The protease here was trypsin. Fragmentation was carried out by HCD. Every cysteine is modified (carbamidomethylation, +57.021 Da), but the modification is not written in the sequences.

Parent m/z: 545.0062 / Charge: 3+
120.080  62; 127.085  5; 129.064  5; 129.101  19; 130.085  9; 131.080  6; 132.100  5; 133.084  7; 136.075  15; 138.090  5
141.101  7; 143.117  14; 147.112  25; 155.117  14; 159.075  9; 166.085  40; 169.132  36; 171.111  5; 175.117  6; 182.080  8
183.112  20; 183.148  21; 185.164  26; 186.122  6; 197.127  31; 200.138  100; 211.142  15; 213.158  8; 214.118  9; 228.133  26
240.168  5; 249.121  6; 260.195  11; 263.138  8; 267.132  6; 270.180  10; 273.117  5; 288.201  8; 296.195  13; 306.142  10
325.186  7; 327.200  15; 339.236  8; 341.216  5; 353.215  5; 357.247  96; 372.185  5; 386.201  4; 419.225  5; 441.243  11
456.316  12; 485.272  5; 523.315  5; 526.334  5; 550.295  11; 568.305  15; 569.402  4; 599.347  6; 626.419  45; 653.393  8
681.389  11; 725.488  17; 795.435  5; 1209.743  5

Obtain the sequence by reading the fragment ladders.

The precursor sits at m/z 545.0062 with charge 3+, so the neutral mass is 1631.997 Da.

Stepping through the y ions from the C-terminus, beginning from water plus a proton (19.018):
y1 147.112: +128.094 = K
y2 260.195: +113.083 = L/I
y3 357.247: +97.052 = P
y4 456.316: +99.069 = V
y5 569.402: +113.086 = L/I
y6 626.419: +57.017 = G
y7 725.488: +99.069 = V
y 1209.743: +484.255 = a stretch of undetermined residues
From: last y ion; to: whole peptide (MH+); difference: 423.26 = a stretch of undetermined residues

From the N-terminus, the b series, with one proton (1.007) as its origin:
b2 228.133: +227.126 = a gap, perhaps A + R, or L/I + N, or Q + V
b3 325.186: +97.053 = P
b5 523.315: +198.129 = a gap consistent with V + V
b 795.435: +272.120 = a stretch of undetermined residues

The complement of y 1209.743 lies 99.08 from b 325.186: V
The complement of y 1209.743 lies 99.05 from b 523.315: V
The complement of y 725.488 lies 113.09 from b 795.435: L/I

So far the sequence reads <gap 227.126>PVV<gap 272.120>LVGLVPLK, with masses in place of the unread parts. L is written for L/I.

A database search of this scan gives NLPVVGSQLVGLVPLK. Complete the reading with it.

227.126 = NL (calculated 227.127)
272.120 = GSQ (calculated 272.112)
Calculated mass 1631.997 Da; observed 1631.997 Da.

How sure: 99%
Assignments: y1 at 147.112, y2 at 260.195, y3 at 357.247, y4 at 456.316, y5 at 569.402, y6 at 626.419, y7 at 725.488, y12 at 1209.743, b2 at 228.133, b3 at 325.186, b5 at 523.315, b8 at 795.435, y1-H2O at 129.101, y1-NH3 at 130.085, y3-H2O at 339.236, a2 at 200.138, internal-LVG at 270.180, internal-GSQ at 273.117, internal-PVV at 296.195, internal-QLV at 341.216, internal-PVVG at 353.215, internal-VGSQ at 372.185, internal-GSQL at 386.201, internal-PVVGSQ at 568.305